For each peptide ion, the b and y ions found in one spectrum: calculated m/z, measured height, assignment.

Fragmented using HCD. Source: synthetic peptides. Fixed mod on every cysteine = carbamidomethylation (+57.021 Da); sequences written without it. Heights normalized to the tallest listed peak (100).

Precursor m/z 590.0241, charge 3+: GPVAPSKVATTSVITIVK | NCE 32
147.113 57 y1
155.081 87 b2
246.181 16 y2
254.150 66 b3
325.187 40 b4
359.265 7 y3
460.313 16 y4
573.397 23 y5
630.400 26 y12²⁺
637.367 7 b7
672.465 15 y6
673.916 14 y13²⁺
722.443 100 y14²⁺
736.435 5 b8
757.961 59 y15²⁺
759.497 29 y7
807.495 29 y16²⁺
860.545 23 y8
961.593 25 y9
1032.630 38 y10
1131.698 24 y11

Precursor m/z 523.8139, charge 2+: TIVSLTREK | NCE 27
147.113 3 y1
215.139 63 b2
276.155 2 y2
314.207 10 b3
367.214 4 y6²⁺
401.239 4 b4
416.748 62 y7²⁺
432.257 2 y3
473.290 7 y8²⁺
533.304 15 y4
646.388 10 y5
733.420 60 y6
771.472 3 b7
832.489 100 y7
900.515 4 b8
945.573 1 y8

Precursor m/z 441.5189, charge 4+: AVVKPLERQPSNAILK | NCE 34
147.113 27 y1
171.113 21 b2
187.144 1 y3²⁺
222.663 1 y4²⁺
260.197 36 y2
270.181 3 b3
371.727 1 y7²⁺
373.281 8 y3
444.318 7 y4
447.282 2 b8²⁺
455.933 9 y12³⁺
498.631 5 y13³⁺
511.311 14 b9²⁺
513.806 2 y9²⁺
558.361 6 y5
564.677 1 y15³⁺
578.328 6 y10²⁺
603.354 3 b11²⁺
634.870 7 y11²⁺
645.393 2 y6
660.375 7 b12²⁺
683.396 100 y12²⁺
695.894 2 b13²⁺
742.446 3 y7
747.444 6 y13²⁺
752.436 2 b14²⁺
796.978 1 y14²⁺
870.504 1 y8
893.557 1 b8
1155.648 1 y10
1268.732 1 y11

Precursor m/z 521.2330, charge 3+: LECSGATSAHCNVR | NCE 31
175.119 5 y1
243.134 28 b2
343.164 6 y5²⁺
388.230 3 y3
403.165 4 b3
422.198 9 y7²⁺
472.722 13 y8²⁺
508.241 9 y9²⁺
536.751 33 y10²⁺
548.261 14 y4
580.267 54 y11²⁺
660.283 100 y12²⁺
685.320 21 y5
724.804 27 y13²⁺
756.357 10 y6
843.389 12 y7
944.437 15 y8
1015.474 3 y9
1072.495 9 y10
1159.527 4 y11

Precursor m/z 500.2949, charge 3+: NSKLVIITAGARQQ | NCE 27
147.076 11 y1
202.082 2 b2
271.668 1 b5²⁺
275.135 1 y2
280.151 4 y5²⁺
315.670 10 y6²⁺
328.211 3 b6²⁺
330.177 1 b3
366.193 9 y7²⁺
384.753 3 b7²⁺
422.735 2 y8²⁺
431.236 6 y3
435.276 11 b8²⁺
443.261 5 b4
502.273 15 y4
542.330 18 b5
559.295 100 y5
612.875 2 b12²⁺
630.332 51 y6
649.401 1 y12²⁺
655.414 60 b6
731.379 50 y7
768.498 17 b7
844.464 4 y8
869.545 5 b8

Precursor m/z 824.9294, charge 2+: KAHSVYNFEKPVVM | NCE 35
150.058 32 y1
200.139 33 b2
249.127 100 y2
337.198 80 b3
348.195 6 y3
400.706 9 b7²⁺
424.230 31 b4
425.231 4 y7²⁺
445.248 78 y4
474.240 10 b8²⁺
523.299 60 b5
538.762 10 b9²⁺
573.343 28 y5
602.809 10 b10²⁺
651.336 28 b11²⁺
686.362 37 b6
700.870 11 b12²⁺
702.385 3 y6
725.363 6 y12²⁺
800.405 38 b7
947.473 40 b8
963.497 5 y8
1076.516 77 b9
1126.560 6 y9
1204.611 28 b10

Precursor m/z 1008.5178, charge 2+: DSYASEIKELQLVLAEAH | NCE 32
156.077 100 y1
227.114 39 y2
356.156 17 y3
366.130 14 b3
427.194 24 y4
437.167 14 b4
540.278 17 y5
625.859 6 y11²⁺
632.806 7 b11²⁺
639.346 11 y6
653.241 12 b6
689.348 13 b12²⁺
738.883 11 b13²⁺
752.430 9 y7
790.438 7 y14²⁺
825.957 5 y15²⁺
880.489 7 y8
993.573 8 y9
1023.463 8 b9
1122.615 16 y10
1250.710 12 y11
1264.606 9 b11
1377.690 6 b12

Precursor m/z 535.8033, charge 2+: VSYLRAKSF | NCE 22
166.086 97 y1
187.108 39 b2
253.118 88 y2
409.748 54 b7²⁺
442.753 29 y7²⁺
453.264 94 b8²⁺
486.269 58 y8²⁺
818.488 100 b7
884.499 77 y7
971.531 31 y8

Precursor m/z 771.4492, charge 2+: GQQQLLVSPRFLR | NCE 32
175.119 100 y1
186.087 37 b2
288.203 9 y2
314.146 29 b3
388.232 4 y6²⁺
435.271 20 y3
437.767 2 y7²⁺
442.204 23 b4
494.309 10 y8²⁺
550.851 11 y9²⁺
555.289 31 b5
614.880 16 y10²⁺
668.373 17 b6
678.909 45 y11²⁺
688.425 22 y5
742.938 7 y12²⁺
767.441 13 b7
775.457 41 y6
874.526 28 y7
987.610 31 y8
1100.694 22 y9
1107.627 7 b10
1228.752 10 y10
1254.695 4 b11
1356.811 5 y11
1367.779 37 b12